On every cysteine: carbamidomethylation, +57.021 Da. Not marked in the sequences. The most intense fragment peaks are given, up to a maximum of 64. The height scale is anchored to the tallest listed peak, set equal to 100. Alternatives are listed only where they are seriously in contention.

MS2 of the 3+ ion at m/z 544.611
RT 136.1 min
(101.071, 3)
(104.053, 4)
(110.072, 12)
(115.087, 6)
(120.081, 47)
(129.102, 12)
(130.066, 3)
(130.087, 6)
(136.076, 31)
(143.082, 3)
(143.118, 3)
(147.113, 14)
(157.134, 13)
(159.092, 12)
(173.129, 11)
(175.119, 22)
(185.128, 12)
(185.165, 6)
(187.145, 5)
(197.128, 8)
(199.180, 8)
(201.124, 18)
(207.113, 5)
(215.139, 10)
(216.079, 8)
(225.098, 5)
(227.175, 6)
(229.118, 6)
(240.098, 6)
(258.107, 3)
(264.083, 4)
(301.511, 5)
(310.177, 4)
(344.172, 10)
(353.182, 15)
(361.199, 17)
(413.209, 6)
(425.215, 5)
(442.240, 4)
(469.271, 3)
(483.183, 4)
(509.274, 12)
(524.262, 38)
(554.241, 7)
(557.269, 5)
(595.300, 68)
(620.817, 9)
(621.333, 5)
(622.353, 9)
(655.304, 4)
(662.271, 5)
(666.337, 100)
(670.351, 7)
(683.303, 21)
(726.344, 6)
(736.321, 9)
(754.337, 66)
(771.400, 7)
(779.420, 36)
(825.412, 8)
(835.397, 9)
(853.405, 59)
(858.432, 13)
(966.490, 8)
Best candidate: SLSHEEAVLAAYWR, very strong, 99%
Monoisotopic mass: 1630.8104 Da
Backbone bonds with an ion: 10 of 13
Peptide ends: one end was not made by the enzyme
Order not fixed by the main ion series: S1-L2, S3-H4
Ion assignments:
mz,ion
110.07,imm. H
115.09,int AA-CO
136.08,imm. Y
143.08,int AA
157.13,int LA-CO
159.09,imm. W
173.13,a2
175.12,y1
185.13,int LA
201.12,b2
225.10,int SH
344.17,y2-NH3
361.20,y2
425.22,b4
483.18,int SHEE
524.26,y3
595.30,y4
655.30,a6
666.34,y5
683.30,b6
726.34,a7
736.32,b7-H2O
754.34,b7
779.42,y6
825.41,a8
835.40,b8-H2O
853.41,b8
966.49,b9

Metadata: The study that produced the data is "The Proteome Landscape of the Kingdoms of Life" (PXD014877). The proteins underwent trypsin digestion. Spectra were acquired by HCD fragmentation; the instrument was Q Exactive.